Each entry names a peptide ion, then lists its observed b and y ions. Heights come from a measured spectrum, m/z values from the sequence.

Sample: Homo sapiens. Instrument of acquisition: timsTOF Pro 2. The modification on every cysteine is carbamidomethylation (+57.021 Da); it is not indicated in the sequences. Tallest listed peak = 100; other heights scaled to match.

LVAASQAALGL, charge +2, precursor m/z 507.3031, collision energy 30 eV
213.160, 82 "b2"; 302.207, 100 "y3"; 355.234, 94 "b4"; 373.245, 91 "y4"; 442.266, 43 "b5"; 444.282, 39 "y5"; 570.325, 89 "b6"; 572.340, 73 "y6"; 641.362, 95 "b7"; 659.372, 61 "y7"
712.399, 76 "b8"; 801.446, 60 "y9"; 825.483, 66 "b9"; 882.504, 36 "b10"; 900.515, 61 "y10"

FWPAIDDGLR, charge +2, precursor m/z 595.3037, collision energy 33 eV
334.155, 50 "b2"; 345.224, 40 "y3"; 460.251, 100 "y4"; 575.278, 65 "y5"; 615.329, 26 "b5"; 688.362, 62 "y6"; 759.400, 51 "y7"; 856.452, 58 "y8"

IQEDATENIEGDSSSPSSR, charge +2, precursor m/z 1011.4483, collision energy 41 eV
242.150, 66 "b2"; 349.183, 45 "y3"; 371.193, 100 "b3"; 446.236, 94 "y4"; 557.257, 66 "b5"; 620.300, 52 "y6"; 658.304, 56 "b6"; 707.332, 46 "y7"; 787.347, 64 "b7"; 822.359, 73 "y8"
879.380, 43 "y9"; 901.390, 40 "b8"; 1008.423, 45 "y10"; 1014.474, 62 "b9"; 1121.507, 27 "y11"; 1143.516, 45 "b10"; 1200.538, 36 "b11"; 1235.550, 69 "y12"; 1364.592, 42 "y13"; 1402.597, 9 "b13"
1465.640, 9 "y14"; 1536.677, 53 "y15"; 1651.704, 45 "y16"

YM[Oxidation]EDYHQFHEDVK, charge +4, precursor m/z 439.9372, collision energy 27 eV
246.181, 100 "y2"; 361.208, 36 "y3"; 451.722, 27 "y7(2+)"; 490.251, 34 "y4"; 520.251, 42 "y8(2+)"; 627.310, 48 "y5"; 634.245, 40 "b9(2+)"; 659.297, 46 "y10(2+)"; 723.818, 35 "y11(2+)"; 774.378, 29 "y6"
902.437, 43 "y7"

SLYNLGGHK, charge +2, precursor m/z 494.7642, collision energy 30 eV
201.123, 2 "b2"; 284.172, 8 "y2"; 341.193, 9 "y3"; 364.187, 7 "b3"; 398.215, 31 "y4"; 478.230, 2 "b4"; 511.299, 32 "y5"; 591.314, 6 "b5"; 625.342, 73 "y6"; 648.335, 1 "b6"
705.357, 1 "b7"; 788.405, 100 "y7"; 842.416, 1 "b8"; 901.489, 4 "y8"

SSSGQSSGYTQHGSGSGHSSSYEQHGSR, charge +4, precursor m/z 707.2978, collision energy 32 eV
438.702, 27 "y7(2+)"; 447.183, 98 "b5"; 525.734, 45 "y9(2+)"; 534.215, 48 "b6"; 569.250, 72 "y10(2+)"; 584.290, 31 "y5"; 637.779, 15 "y11(2+)"; 709.806, 61 "y13(2+)"; 810.343, 61 "y16(2+)"; 876.396, 42 "y7"
878.873, 46 "y17(2+)"; 942.902, 74 "y18(2+)"; 963.428, 39 "y8"; 993.426, 90 "y19(2+)"; 1050.460, 59 "y9"; 1074.958, 64 "y20(2+)"; 1103.468, 100 "y21(2+)"; 1121.947, 24 "b23(2+)"; 1137.492, 71 "y10"; 1146.984, 42 "y22(2+)"
1190.500, 65 "y23(2+)"; 1619.679, 30 "y16"

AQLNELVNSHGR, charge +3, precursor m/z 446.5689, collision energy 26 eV
232.140, 26 "y2"; 285.641, 49 "y5(2+)"; 313.187, 27 "b3"; 335.175, 34 "y6(2+)"; 369.199, 26 "y3"; 391.717, 46 "y7(2+)"; 456.231, 51 "y4"; 456.238, 35 "y8(2+)"; 513.260, 39 "y9(2+)"; 556.273, 17 "b5"
569.802, 50 "y10(2+)"; 570.274, 100 "y5"; 582.294, 60 "b11(2+)"; 669.343, 89 "y6"; 669.357, 54 "b6"; 782.427, 75 "y7"; 911.469, 39 "y8"; 1025.512, 28 "y9"